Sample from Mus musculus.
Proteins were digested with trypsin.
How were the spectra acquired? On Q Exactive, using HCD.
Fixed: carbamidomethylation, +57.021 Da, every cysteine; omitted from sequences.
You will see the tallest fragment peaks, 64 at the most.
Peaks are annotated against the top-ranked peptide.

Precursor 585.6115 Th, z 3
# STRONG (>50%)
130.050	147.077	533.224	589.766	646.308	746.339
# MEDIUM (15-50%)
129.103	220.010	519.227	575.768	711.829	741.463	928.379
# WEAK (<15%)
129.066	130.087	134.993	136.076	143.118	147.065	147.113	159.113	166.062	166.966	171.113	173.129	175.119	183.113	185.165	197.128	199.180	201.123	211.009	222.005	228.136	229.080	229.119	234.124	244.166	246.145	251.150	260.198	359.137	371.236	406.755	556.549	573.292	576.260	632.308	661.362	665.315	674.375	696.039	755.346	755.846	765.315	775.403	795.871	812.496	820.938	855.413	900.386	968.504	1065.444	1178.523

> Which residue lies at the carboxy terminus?
That is glutamine (Q).

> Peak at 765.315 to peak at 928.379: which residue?
That is a gap of 163.064, so it matches tyrosine (Y) (residue mass 163.063).

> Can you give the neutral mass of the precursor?
1753.813 Da, calculated as (m/z − 1.00728) × 3.

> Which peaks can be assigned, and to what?
147.077 = y(1) +Q, 246.145 = y(2) +V, 765.315 = b(6), 928.379 = b(7) +Y, 1065.444 = b(8) +H, 533.224 = b(8)++, 1178.523 = b(9) +L, 589.766 = b(9)++, 646.308 = b(10)++ +L, 711.829 = b(11)++ +M, 755.346 = b(12)++ +S, 129.066 = y(1)-H2O, 130.050 = y(1)-NH3, 228.136 = y(2)-H2O, 229.119 = y(2)-NH3, 746.339 = b(12)-H2O++, 795.871 = b(13)-H2O++, 900.386 = a(7), 251.150 = internal HL, 136.076 = immonium Y, 755.846 = b(12)++ 13C

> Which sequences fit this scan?
YERDSNYHLLMSVQ (confidence 99%)

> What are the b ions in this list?
b6, b7, b8, b9, b10, b11 and b12.

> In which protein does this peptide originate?
Glutamate dehydrogenase 1, mitochondrial (Glud1, P26443), residues 458 to 471.

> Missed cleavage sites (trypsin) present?
Cleavage did not occur after R3; the total is 1.